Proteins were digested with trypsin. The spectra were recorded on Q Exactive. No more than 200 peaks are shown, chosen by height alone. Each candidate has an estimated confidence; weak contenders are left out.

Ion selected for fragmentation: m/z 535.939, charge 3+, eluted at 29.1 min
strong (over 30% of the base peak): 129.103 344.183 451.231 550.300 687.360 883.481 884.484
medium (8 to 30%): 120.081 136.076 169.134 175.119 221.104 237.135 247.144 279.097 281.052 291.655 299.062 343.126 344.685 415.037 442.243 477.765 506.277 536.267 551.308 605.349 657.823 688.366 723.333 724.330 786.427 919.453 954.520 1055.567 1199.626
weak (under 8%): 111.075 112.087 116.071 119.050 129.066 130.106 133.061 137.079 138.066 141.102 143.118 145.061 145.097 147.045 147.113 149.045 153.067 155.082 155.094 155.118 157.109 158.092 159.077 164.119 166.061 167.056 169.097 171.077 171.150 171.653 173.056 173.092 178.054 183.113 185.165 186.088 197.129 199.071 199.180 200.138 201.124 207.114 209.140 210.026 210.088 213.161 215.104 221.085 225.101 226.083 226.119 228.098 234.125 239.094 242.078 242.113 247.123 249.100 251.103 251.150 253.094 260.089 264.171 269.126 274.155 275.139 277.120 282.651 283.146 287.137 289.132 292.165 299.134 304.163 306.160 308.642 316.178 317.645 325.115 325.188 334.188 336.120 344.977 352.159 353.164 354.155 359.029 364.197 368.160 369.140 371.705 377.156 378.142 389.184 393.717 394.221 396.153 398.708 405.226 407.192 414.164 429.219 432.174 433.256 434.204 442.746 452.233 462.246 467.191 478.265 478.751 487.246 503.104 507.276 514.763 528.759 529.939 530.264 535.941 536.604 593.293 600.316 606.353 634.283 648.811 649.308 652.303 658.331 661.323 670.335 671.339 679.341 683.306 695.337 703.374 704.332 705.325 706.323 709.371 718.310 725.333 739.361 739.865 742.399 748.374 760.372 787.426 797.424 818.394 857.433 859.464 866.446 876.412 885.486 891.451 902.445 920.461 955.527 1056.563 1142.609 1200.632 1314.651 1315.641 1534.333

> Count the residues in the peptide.
Number of residues: 14.

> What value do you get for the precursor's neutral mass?
Take the m/z, subtract 1.00728, multiply what remains by 3, and you get 1604.795 Da.

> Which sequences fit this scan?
{"KYDGSTAPVHVFER": 0.99}

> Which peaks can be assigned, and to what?
883.48 is y7, 687.36 is y5, 550.30 is y4, 451.23 is y3, 344.18 is y5^2, 884.48 is y7+i, 723.33 is b7, 175.12 is y1, 136.08 is imm. Y, 442.24 is y7^2, 954.52 is y8, 786.43 is y6, 919.45 is b9, 688.37 is y5+i, 344.69 is y5^2+i, 120.08 is imm. F, 237.14 is internal-VH, 1055.57 is y9, 551.31 is y4+i, 657.82 is y12^2, 247.14 is internal-VF, 724.33 is b7+i, 169.13 is internal-PV-CO, 477.77 is y8^2, 1199.63 is y11, 279.10 is internal-YD, 209.14 is internal-VH-CO, 634.28 is b6-H2O, 442.75 is y7^2+i, 452.23 is y3+i, 955.53 is y8+i, 787.43 is y6+i, 334.19 is internal-PVH, 535.94 is p^3, 705.33 is b7-H2O, 739.36 is y13^2, 866.45 is y7-NH3, 725.33 is b7+2i, 920.46 is b9+i, 242.08 is internal-DGS-H2O, 695.34 is a7, 652.30 is b6, 528.76 is b10^2, 706.32 is b7-H2O+i, 336.12 is internal-YDG, 197.13 is internal-PV, 251.10 is internal-YD-CO, 478.27 is y8^2+i, 260.09 is internal-DGS, 600.32 is y11^2, 670.34 is y5-NH3, 433.26 is internal-PVHV, 304.16 is y2, 292.17 is b2, 173.06 is internal-DG, 407.19 is b3, 709.37 is internal-PVHVFE, 405.23 is internal-APVH, 1200.63 is y11+i, 1056.56 is y9+i, 530.26 is p-NH3^3, 885.49 is y7+2i, 226.12 is y3^2, 389.18 is b3-H2O, 1314.65 is y12, 274.16 is b2-H2O, 393.72 is y6^2, 434.20 is y3-NH3, 671.34 is y5-NH3+i, 158.09 is y1-NH3, 529.94 is p-H2O^3, 1142.61 is y10, 739.87 is y13^2+i, 173.09 is internal-TA, 264.17 is a2, 145.06 is internal-GS, 287.14 is y2-NH3, 155.08 is internal-TA-H2O, 394.22 is y6^2+i, 277.12 is internal-FE, 169.10 is internal-AP, 317.65 is b6-H2O^2, 275.14 is b2-NH3, 137.08 is imm. Y+i, 157.11 is y1-H2O, 141.10 is internal-AP-CO, 112.09 is imm. R-NH3, 145.10 is internal-TA-CO

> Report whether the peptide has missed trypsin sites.
1 (after K1).

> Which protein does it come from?
DUF3074 domain-containing protein (FUG_LOCUS257887, A0A2H3FTC4, Gibberella zeae), residues 74 to 87.

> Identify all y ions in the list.
y1, y2, y3, y4, y5, y6, y7, y8, y9, y10, y11, y12 and y13.